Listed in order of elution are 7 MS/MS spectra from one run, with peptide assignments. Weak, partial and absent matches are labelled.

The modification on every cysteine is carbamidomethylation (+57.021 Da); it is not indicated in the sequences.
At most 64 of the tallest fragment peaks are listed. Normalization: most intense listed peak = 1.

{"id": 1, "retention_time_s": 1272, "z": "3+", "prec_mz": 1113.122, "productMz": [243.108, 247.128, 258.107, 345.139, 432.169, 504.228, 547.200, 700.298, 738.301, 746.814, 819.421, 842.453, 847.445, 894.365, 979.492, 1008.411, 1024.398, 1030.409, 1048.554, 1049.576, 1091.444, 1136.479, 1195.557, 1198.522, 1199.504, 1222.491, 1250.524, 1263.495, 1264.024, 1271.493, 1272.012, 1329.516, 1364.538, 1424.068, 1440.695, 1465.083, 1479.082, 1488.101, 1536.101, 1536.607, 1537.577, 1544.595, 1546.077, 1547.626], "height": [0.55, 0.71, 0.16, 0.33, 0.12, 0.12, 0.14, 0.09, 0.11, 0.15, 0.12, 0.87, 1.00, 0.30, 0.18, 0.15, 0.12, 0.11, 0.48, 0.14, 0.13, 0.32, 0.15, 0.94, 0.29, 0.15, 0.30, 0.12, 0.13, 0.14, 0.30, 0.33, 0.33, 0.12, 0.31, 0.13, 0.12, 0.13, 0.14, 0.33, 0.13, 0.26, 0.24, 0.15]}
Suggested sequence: NQNSQQGHNQNNQSDNEDKM[Oxidation]DVDSSAADVE picked at isotope +3, moderate, 70%; or NQNSQQGHNQNNQSDN[Deamidated]EDKM[Oxidation]DVDSSAADVE picked at isotope +2, very weak, 20%; or anything else, very weak, 10%
Deamidation and a 13C precursor both add about 1 Da.
Marked peaks for the leading candidate:
247.128 y2+
504.228 y5+
243.108 b2+
700.298 b6+
1008.411 b9+
1136.479 b10+
1250.524 b11+
746.814 b13++
1544.595 b28++
738.301 b13-NH3++
1536.101 b28-NH3++
258.107 internal-AAD
345.139 internal-SAAD
1536.607 b28-NH3++ 13C

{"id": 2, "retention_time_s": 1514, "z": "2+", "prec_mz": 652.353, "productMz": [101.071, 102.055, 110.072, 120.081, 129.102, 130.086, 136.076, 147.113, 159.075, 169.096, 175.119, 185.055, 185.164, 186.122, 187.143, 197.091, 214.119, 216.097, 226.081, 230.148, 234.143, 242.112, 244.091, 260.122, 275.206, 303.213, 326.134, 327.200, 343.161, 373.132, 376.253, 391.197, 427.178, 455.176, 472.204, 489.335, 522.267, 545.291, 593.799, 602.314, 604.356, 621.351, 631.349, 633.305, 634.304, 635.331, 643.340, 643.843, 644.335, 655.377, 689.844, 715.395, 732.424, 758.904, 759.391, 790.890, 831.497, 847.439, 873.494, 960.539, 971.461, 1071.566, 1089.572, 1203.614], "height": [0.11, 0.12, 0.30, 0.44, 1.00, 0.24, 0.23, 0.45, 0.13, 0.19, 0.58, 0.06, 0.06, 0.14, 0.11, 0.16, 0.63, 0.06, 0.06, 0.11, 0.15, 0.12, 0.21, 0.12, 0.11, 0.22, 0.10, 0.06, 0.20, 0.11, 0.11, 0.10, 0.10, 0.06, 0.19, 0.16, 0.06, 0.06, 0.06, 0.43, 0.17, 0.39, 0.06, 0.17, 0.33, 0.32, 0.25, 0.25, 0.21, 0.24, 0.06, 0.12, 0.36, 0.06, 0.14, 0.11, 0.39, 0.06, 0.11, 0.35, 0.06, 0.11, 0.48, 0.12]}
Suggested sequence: VNEEVQDLTKK picked at isotope +1, very strong, 99%
Cleavages seen: 10 of 10
Marked peaks:
147.113 y1+
275.206 y2+
376.253 y3+
489.335 y4+
604.356 y5+
732.424 y6+
831.497 y7+
960.539 y8+
1089.572 y9+
545.291 y9++
1203.614 y10+
602.314 y10++
214.119 b2+
343.161 b3+
472.204 b4+
129.102 y1-H2O+
130.086 y1-NH3+
715.395 y6-NH3+
1071.566 y9-H2O+
593.799 y10-NH3++
197.091 b2-NH3+
326.134 b3-NH3+
455.176 b4-NH3+
186.122 a2+
643.340 p-NH3++
216.097 internal-NE-CO
226.081 internal-NE-H2O
230.148 internal-TK
244.091 internal-NE
373.132 internal-NEE
101.071 immonium Q
102.055 immonium E
643.843 p-NH3++ 13C

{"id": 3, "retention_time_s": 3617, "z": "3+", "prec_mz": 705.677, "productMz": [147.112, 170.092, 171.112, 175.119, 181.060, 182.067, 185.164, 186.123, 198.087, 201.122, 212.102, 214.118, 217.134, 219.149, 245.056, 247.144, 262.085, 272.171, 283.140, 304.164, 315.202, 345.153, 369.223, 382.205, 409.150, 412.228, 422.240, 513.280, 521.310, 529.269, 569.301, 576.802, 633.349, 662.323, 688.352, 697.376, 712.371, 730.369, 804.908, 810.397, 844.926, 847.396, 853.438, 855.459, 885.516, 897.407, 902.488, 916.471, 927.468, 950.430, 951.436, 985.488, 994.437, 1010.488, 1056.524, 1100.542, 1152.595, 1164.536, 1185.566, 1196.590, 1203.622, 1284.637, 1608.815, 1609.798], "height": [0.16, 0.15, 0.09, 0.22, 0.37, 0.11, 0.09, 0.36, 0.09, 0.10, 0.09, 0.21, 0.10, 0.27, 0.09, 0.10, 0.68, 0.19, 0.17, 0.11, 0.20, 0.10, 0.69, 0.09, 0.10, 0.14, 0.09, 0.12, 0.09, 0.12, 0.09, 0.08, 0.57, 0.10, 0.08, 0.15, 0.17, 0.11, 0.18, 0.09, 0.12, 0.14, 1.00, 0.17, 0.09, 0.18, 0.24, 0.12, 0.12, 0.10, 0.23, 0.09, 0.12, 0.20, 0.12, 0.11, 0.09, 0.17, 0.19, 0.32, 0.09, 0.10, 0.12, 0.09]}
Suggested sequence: NM[Oxidation]FPPNLVEACIAQHQTK picked at isotope +1, very strong, 99%
Cleavages seen: 10 of 17
Marked peaks:
147.112 y1+
513.280 y4+
712.371 y6+
985.488 y8+
1056.524 y9+
1185.566 y10+
1284.637 y11+
1608.815 y14+
804.908 y14++
853.438 y15++
262.085 b2+
409.150 b3+
844.926 y15-NH3++
198.087 b2-CH4SO+
245.056 b2-NH3+
345.153 b3-CH4SO+
422.240 internal-PPNL
521.310 internal-PPNLV

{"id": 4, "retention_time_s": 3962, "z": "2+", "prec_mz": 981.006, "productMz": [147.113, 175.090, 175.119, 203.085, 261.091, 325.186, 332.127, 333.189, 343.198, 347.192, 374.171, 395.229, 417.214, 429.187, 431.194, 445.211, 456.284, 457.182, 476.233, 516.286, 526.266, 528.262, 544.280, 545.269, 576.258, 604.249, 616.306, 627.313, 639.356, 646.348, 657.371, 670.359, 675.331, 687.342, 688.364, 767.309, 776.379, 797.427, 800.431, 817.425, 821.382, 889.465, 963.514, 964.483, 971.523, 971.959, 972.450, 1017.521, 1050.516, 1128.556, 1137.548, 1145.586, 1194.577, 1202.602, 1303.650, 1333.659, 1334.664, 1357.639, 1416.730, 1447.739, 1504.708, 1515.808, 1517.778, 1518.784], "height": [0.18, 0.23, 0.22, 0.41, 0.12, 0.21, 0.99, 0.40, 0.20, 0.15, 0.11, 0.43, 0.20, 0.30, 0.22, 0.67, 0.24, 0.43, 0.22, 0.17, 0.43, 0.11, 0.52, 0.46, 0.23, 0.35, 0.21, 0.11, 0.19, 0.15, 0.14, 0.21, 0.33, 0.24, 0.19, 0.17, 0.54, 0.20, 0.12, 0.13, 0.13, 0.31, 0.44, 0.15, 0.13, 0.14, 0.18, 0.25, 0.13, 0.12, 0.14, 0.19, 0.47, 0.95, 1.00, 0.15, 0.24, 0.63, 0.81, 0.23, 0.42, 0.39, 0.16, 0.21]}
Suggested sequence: AMEIVLTGQQITAQEAEK picked at isotope +1, very strong, 99%
Cleavages seen: 14 of 17
Marked peaks:
147.113 y1+
347.192 y3+
476.233 y4+
675.331 y6+
776.379 y7+
889.465 y8+
1017.521 y9+
1145.586 y10+
1202.602 y11+
1303.650 y12+
1416.730 y13+
1515.808 y14+
203.085 b2+
332.127 b3+
445.211 b4+
544.280 b5+
1128.556 y10-NH3+
526.266 b5-H2O+
639.356 b6-H2O+
797.427 b8-H2O+
175.090 a2+
417.214 a4+
516.286 a5+
261.091 internal-ME
325.186 internal-QIT-H2O
343.198 internal-QIT

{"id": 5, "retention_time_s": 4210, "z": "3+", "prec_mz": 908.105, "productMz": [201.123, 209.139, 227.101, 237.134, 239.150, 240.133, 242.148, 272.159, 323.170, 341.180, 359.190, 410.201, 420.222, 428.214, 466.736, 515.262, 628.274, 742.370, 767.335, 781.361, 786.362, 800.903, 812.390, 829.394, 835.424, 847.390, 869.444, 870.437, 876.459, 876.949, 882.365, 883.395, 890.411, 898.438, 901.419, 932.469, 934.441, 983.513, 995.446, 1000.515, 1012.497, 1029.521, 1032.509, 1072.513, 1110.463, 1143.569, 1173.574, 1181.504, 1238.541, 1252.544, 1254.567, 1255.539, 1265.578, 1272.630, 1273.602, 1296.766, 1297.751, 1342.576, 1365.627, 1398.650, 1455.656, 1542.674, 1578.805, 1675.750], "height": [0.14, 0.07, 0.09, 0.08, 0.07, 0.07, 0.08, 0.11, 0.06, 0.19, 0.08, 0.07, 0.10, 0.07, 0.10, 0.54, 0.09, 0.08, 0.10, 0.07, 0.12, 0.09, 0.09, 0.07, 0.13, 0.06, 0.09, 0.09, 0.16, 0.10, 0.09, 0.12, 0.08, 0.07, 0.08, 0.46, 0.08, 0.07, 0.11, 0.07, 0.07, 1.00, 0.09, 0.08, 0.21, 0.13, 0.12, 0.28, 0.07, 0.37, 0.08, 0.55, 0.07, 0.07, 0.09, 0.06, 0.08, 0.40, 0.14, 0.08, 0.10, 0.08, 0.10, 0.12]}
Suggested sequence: QKYPELQIDGENYNPPGANMMLAK picked at isotope +1, very weak, 25%; or QKYPELQIDGEN[Deamidated]YNPPGANMMLAK, very weak, 20%; or QKYPELQ[Deamidated]IDGENYNPPGANMMLAK, very weak, 10%; or anything else, weak, 45%
Deamidation and a 13C precursor both add about 1 Da.
Marked peaks for the leading candidate:
835.424 y8+
932.469 y9+
466.736 y9++
1029.521 y10+
515.262 y10++
1143.569 y11+
420.222 b3+
201.123 y2-NH3+
1012.497 y10-NH3+
239.150 b2-H2O+
240.133 b2-NH3+
742.370 b6-NH3+
869.444 b7-H2O+
870.437 b7-NH3+
983.513 b8-NH3+
1398.650 b12-NH3+
781.361 b13-NH3++
1675.750 b14-NH3+
323.170 internal-PPGA

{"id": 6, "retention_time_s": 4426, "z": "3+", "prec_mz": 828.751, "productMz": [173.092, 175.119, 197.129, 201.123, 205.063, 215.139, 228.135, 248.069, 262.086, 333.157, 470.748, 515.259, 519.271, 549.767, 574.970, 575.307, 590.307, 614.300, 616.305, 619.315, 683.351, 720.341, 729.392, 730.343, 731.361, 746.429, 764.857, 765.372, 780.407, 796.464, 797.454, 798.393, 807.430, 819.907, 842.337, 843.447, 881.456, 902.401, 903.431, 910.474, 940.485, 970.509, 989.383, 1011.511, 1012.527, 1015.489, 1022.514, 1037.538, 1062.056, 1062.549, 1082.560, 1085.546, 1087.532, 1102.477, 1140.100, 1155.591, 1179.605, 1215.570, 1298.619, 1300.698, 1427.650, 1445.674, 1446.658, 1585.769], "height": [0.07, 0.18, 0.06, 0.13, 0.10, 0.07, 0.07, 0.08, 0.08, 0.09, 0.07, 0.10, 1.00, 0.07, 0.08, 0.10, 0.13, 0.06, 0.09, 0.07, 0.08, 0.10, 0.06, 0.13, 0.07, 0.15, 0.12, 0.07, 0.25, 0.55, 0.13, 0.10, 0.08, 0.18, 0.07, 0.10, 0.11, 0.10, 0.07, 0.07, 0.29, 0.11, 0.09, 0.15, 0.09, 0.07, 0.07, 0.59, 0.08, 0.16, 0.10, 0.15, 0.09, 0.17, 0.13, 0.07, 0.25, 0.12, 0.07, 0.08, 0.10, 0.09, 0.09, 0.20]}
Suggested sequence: GM[Oxidation]GVALAHFFKEPATINYPFEK picked at isotope +1, strong, 90%
Cleavages seen: 9 of 21
Marked peaks:
683.351 y5+
910.474 y7+
1011.511 y8+
1082.560 y9+
1179.605 y10+
590.307 y10++
1062.056 y18++
1140.100 y20++
205.063 b2+
262.086 b3+
616.305 b7+
515.259 b10-H2O++
1022.514 b19-NH3++
1062.549 y18++ 13C

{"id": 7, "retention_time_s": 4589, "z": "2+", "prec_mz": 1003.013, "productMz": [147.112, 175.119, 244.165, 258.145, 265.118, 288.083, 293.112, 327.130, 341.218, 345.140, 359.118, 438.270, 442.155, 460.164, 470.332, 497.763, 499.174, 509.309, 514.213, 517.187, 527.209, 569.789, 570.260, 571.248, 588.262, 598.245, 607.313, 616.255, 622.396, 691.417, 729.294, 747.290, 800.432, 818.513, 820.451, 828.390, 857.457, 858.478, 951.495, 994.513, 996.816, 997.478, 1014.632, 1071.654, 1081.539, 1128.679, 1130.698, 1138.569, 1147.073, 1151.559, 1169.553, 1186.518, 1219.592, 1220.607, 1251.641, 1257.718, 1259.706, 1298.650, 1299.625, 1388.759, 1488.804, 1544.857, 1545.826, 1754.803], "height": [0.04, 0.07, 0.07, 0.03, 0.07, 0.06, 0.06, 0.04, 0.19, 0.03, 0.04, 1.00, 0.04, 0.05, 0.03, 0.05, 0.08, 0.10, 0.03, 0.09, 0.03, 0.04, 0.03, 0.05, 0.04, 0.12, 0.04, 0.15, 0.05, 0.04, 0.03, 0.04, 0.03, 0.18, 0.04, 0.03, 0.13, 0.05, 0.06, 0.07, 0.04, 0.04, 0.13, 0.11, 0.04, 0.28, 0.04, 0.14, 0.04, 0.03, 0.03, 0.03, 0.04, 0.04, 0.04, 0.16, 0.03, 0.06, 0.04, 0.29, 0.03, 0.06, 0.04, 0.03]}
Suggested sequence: DGDATGVMEGGPVPVLAPPPK picked at isotope +1, very strong, 99%
Cleavages seen: 16 of 20
Marked peaks:
147.112 y1+
244.165 y2+
341.218 y3+
438.270 y4+
509.309 y5+
622.396 y6+
818.513 y8+
1014.632 y10+
1071.654 y11+
1128.679 y12+
1257.718 y13+
1388.759 y14+
1544.857 y16+
288.083 b3+
359.118 b4+
460.164 b5+
517.187 b6+
616.255 b7+
747.290 b8+
442.155 b5-H2O+
499.174 b6-H2O+
598.245 b7-H2O+
729.294 b8-H2O+
588.262 a7+
258.145 internal-TGV
345.140 internal-GDAT

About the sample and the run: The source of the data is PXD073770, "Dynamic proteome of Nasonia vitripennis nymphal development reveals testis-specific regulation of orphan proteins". The sample was obtained from Nasonia vitripennis. For digestion, trypsin was used. The instrument in this experiment was Q Exactive HF.